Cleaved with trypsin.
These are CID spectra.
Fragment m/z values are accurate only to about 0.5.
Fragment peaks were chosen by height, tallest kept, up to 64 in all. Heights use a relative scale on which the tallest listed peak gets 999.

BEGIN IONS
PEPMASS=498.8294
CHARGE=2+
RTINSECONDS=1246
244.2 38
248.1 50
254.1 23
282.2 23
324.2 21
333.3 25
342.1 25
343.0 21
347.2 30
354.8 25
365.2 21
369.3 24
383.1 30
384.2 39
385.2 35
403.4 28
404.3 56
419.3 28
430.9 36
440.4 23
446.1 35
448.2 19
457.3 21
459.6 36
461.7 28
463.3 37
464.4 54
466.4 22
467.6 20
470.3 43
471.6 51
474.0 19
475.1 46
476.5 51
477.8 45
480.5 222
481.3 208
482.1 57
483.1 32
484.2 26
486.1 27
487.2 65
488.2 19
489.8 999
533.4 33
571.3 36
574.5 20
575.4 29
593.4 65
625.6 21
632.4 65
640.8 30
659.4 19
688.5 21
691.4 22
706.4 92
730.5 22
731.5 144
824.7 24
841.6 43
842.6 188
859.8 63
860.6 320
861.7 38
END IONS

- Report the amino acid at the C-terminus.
  Lysine, K.

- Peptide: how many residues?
  8 residues.

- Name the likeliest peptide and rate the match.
  K(+8)EVVELK(+8)K(+8)
Reliability: near certain, 99%

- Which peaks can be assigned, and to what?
  b2-18 at 248.1; b3-18 at 347.2; b3 at 365.2; y3 at 404.3; b4 at 464.4; prec-18^2 at 489.8; y4 at 533.4; b5-18 at 575.4; b5 at 593.4; y5 at 632.4; b6-18 at 688.5; b6 at 706.4; y6 at 731.5; b7-18 at 824.7; b7 at 842.6; y7 at 860.6; y7 iso1 at 861.7

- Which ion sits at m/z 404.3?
  For m/z 404.3, the assignment is y3: the last 3 residues (LKK), charge 1+.

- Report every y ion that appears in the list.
  y3, y4, y5, y6 and y7.